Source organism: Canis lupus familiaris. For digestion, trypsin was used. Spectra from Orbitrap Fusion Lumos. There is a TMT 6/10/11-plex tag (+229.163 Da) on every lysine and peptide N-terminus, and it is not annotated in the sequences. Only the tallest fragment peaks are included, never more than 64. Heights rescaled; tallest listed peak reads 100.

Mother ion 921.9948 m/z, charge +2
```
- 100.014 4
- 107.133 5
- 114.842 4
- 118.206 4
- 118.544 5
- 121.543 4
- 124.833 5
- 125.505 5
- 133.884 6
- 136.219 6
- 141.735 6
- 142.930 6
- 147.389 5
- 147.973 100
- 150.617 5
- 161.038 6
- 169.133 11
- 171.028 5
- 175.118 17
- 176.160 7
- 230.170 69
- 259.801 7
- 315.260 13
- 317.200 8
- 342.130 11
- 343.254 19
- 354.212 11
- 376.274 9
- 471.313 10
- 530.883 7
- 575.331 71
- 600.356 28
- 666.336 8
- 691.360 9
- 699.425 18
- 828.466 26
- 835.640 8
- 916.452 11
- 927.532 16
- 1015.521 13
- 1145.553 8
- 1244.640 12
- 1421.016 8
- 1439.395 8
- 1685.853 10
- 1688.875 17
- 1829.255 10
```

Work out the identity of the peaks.
175.118 y1+; 575.331 y5+; 916.452 y8+; 1015.521 y9+; 343.254 b1+; 471.313 b2+; 600.356 b3+; 699.425 b4+; 828.466 b5+; 927.532 b6+; 354.212 y3-NH3+; 315.260 a1+; 342.130 internal-PED; 230.170 whole tag

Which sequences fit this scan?
LQEVEVPEDFGPVR [0.99]

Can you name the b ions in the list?
b1, b2, b3, b4, b5 and b6.

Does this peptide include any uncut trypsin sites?
Missed cleavages: none.